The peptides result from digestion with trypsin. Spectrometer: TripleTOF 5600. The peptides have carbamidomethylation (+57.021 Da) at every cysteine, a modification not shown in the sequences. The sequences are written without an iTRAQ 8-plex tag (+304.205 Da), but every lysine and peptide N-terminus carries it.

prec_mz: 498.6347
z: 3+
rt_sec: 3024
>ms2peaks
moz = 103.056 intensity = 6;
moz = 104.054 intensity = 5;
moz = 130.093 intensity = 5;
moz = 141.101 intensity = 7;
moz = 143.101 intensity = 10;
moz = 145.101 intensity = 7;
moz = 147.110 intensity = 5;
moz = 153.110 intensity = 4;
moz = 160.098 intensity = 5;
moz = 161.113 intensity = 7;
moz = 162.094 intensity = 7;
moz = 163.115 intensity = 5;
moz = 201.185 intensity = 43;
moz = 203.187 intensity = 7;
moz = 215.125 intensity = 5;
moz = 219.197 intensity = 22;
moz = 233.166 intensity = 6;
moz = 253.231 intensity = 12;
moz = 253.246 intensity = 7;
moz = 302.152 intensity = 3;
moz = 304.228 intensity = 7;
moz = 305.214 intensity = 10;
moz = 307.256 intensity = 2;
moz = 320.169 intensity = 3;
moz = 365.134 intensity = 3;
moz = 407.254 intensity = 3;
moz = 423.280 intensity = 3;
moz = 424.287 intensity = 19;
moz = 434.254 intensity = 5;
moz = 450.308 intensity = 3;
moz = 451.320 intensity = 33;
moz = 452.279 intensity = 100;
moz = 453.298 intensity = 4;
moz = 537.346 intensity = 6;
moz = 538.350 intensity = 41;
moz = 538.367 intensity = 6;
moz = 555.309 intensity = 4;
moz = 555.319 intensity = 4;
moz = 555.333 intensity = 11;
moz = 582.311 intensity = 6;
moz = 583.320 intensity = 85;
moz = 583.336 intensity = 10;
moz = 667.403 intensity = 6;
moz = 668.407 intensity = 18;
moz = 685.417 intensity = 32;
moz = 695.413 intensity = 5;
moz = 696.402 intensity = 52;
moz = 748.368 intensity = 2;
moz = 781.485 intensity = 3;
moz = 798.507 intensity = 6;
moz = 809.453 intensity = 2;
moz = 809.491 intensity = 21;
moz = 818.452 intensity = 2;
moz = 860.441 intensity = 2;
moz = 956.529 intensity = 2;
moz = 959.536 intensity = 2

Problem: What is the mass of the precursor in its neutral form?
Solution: The neutral mass is 1492.882 Da, from (m/z − 1.00728) × 3.

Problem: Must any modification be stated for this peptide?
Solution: No, nothing to report.

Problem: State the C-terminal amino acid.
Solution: Lysine, K.

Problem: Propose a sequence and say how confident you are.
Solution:
1. FMLLFSK 99%

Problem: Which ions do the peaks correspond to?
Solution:
- 452.279: b1
- 583.320: b2
- 696.402: b3
- 538.350: y2
- 451.320: y1
- 685.417: y3
- 809.491: b4
- 424.287: a1
- 668.407: a3
- 555.333: a2
- 305.214: tag ion
- 667.403: y3-H2O
- 798.507: y4
- 104.054: imm(M)
- 781.485: y4-NH3

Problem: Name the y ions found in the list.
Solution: y1, y2, y3 and y4.

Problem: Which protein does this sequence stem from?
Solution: Formin-like protein 3 (Fmnl3, Q6ZPF4), residues 713 to 719.

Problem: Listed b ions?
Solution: b1, b2, b3 and b4.

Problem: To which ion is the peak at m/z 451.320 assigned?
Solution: Ion: y1. m/z: 451.320. Corresponds to the last residue (K), charge 1+.